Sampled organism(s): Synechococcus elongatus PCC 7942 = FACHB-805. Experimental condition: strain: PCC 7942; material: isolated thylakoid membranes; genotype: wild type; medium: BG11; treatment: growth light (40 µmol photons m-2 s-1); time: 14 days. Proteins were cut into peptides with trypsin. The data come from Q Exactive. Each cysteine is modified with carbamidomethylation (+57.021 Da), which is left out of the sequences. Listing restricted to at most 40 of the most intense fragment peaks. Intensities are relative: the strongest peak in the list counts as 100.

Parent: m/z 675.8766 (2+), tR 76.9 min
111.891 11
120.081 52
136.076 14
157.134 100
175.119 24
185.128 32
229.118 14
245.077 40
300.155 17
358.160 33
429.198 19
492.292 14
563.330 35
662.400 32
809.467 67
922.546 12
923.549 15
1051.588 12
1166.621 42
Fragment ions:
175.119: y1
492.292: y4
563.330: y5
662.400: y6
809.467: y7
922.546: y8
1051.588: y9
1166.621: y10
185.128: b2
300.155: b3
429.198: b4
157.134: a2
229.118: ID internal
245.077: DE internal
358.160: IDE internal
120.081: immonium F
Likeliest peptide: AIDELFVAFGLR 99%
Monoisotopic mass: 1349.7343 Da; Matched intensity: 93%; Measured neutral mass: 1349.739 Da; Order not fixed by the main ion series: A1-I2, F9-L11